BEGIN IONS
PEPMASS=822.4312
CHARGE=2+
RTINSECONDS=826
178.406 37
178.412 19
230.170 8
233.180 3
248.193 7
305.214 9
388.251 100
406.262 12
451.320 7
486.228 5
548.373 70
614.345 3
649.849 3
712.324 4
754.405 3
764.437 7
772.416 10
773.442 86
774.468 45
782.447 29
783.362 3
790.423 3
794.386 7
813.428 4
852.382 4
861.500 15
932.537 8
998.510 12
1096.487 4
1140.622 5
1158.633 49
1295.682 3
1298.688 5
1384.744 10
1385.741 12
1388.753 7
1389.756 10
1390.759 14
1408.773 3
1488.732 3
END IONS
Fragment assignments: 451.320 [y1] | 548.373 [y2] | 774.468 [y4] | 861.500 [y5] | 932.537 [y6] | 1158.633 [y8] | 486.228 [b1] | 712.324 [b3] | 783.362 [b4] | 1096.487 [b7] | 1140.622 [y8-H2O] | 614.345 [b3-H3PO4] | 772.416 [b5-H3PO4] | 852.382 [b5-H2O] | 998.510 [b7-H3PO4] | 773.442 [p-H3PO4 2+] | 813.428 [p-H2O 2+] | 305.214 [tag ion]
Peptide call: [TMTpro]-T[Phospho]PEASPEPK[TMTpro]
How sure: very high
Elemental formula: C57[13C]14H117N12[15N]4O25P; Calculated mass: 1642.8464 Da; Mass error: +0.8 ppm; Matched intensity: 53%; Bonds covered: 6 of 8; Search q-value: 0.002; Source protein: 26S proteasome non-ATPase regulatory subunit 1 (PSMD1, Q99460); Protein's organism: Homo sapiens

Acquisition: The sample comes from Homo sapiens. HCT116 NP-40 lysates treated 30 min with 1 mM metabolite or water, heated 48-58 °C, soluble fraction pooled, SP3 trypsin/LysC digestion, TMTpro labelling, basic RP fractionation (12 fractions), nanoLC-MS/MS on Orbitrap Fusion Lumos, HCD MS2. Conditions of this sample: strain: HCT116; material: cell lysate; extract: soluble fraction after 48-58 °C heat gradient; multiplexed treatments: water control, O-acetyl-ADP-ribose, ADP-ribose, nicotinamide, NAD, AMP (1 mM each). Proteins were digested with trypsin. The spectra come from Orbitrap Fusion Lumos, and fragmentation was by HCD.